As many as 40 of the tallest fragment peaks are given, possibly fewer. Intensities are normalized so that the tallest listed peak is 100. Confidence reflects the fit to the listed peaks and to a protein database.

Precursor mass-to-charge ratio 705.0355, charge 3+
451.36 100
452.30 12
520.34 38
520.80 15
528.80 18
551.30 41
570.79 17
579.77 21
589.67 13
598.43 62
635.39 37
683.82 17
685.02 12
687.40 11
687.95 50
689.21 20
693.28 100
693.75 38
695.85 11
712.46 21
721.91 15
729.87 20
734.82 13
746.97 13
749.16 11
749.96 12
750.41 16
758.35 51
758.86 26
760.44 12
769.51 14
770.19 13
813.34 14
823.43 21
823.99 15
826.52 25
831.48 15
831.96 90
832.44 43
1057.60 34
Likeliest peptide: [TMTpro]-GLYSC[Carbamidomethyl]TATENNFK[TMTpro] (prob. 90%)
Modified residues: a TMTpro tag on the N-terminus, carbamidomethylation on C5 and a TMTpro tag on K13
Error: +1.9 ppm
Explained intensity: 43%
Bonds covered: 6 of 12
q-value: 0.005
Protein match: Semaphorin 3F (SEMA3F, F7HC49)
Residues: 674-686
Protein's organism: Macaca mulatta
Observed mass: 2112.085 Da
Fragment ions: y1 +K[TMTpro] (451.36); y2 +F (598.43); y3 +N (712.46); y4 +N (826.52); y6(2+) +TE (528.80); b7 (1057.60); b8(2+) +T (579.77); b11(2+) +ENN (758.35); b12(2+) +F (831.96); b8-H2O(2+) (570.79); b9-H2O(2+) (635.39); y1 iso1 (452.30)

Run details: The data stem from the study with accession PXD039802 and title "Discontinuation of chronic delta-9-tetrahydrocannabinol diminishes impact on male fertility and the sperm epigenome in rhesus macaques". The analysed material came from Macaca mulatta. enzyme=trypsin. Spectra were acquired on Orbitrap Fusion. Expect fragment mass errors of up to 0.5 m/z.